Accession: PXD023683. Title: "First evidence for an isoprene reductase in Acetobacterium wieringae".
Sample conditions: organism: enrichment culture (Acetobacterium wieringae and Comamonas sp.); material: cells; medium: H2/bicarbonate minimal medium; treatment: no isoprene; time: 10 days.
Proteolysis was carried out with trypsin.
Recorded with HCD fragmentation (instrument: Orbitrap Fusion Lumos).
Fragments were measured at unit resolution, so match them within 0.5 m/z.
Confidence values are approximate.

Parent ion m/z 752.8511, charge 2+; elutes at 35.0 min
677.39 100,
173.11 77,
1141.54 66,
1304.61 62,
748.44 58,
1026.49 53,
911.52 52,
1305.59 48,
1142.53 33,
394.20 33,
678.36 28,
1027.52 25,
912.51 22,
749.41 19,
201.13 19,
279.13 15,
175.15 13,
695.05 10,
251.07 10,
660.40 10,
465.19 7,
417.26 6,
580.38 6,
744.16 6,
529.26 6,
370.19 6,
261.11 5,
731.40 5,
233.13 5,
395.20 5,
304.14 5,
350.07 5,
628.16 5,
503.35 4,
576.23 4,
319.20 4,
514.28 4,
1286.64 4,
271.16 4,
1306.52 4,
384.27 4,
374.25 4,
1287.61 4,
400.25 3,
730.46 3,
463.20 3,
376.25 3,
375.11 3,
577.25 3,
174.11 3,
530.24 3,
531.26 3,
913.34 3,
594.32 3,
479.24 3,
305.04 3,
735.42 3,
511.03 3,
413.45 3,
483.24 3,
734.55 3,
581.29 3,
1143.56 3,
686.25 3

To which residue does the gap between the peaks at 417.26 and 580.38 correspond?
It works out to 163.12, which fits tyrosine (Y) (residue mass 163.06).

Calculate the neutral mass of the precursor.
With 1.00728 as the proton mass, (m/z − 1.00728) × 2 = 1503.688 Da.

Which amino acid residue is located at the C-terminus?
Arginine (R)

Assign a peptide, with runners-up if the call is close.
SIYDDYAPYIER, probability 99%

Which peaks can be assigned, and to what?
173.11: a2, 175.15: y1, 201.13: b2, 304.14: y2, 400.25: y3-NH3, 417.26: y3, 479.24: b4, 576.23: b5-H2O, 580.38: y4, 581.29: y4 isotope, 594.32: b5, 660.40: y5-NH3, 677.39: y5, 678.36: y5 isotope, 730.46: y6-H2O, 731.40: y6-NH3, 748.44: y6, 749.41: y6 isotope, 911.52: y7, 912.51: y7 isotope, 1026.49: y8, 1027.52: y8 isotope, 1141.54: y9, 1142.53: y9 isotope, 1286.64: y10-H2O, 1304.61: y10, 1305.59: y10 isotope

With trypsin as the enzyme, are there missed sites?
None were missed.

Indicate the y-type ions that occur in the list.
y1, y2, y3, y4, y5, y6, y7, y8, y9 and y10.